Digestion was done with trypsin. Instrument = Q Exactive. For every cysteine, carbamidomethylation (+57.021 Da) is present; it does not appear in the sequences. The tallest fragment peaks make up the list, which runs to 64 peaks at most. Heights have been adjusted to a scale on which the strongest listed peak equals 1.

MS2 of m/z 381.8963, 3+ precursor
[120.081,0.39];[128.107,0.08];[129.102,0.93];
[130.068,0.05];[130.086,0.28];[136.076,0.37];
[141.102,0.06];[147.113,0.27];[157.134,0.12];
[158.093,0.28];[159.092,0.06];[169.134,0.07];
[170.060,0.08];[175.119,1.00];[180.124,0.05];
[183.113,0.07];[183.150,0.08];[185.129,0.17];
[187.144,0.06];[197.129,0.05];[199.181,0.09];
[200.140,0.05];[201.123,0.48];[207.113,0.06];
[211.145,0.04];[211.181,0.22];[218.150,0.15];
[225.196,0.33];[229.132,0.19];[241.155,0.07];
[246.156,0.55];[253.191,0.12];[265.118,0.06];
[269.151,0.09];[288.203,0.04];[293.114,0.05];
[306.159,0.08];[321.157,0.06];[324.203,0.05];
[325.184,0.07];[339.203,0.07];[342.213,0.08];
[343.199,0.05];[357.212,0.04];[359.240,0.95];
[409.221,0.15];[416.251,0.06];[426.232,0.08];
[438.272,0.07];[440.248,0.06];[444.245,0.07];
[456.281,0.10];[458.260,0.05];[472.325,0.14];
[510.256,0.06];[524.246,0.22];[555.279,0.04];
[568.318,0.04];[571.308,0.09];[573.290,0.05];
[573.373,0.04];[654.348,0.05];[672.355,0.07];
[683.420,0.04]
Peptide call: DLKVDTLLAR
Est. probability: 0.99
Mods: none
Molecular formula: C50H90N14O16
Precursor error: +1.0 ppm
Intensity explained: 46%
Precursor neutral mass: 1142.667 Da
Ion assignments: int(LA-CO) at 157.134; y_1-NH3 at 158.093; y_1 at 175.119; y_3++ at 180.124; int(LA) at 185.129; a_2 at 201.123; y_2-NH3 at 229.132; y_2 at 246.156; b_3-H2O at 339.203; y_3-NH3 at 342.213; int(KVD) at 343.199; b_3 at 357.212; y_3 at 359.240; b_4-H2O at 438.272; int(KVDT) at 444.245; b_4 at 456.281; y_4 at 472.325; b_5 at 571.308; y_5 at 573.373; b_6-H2O at 654.348; b_6 at 672.355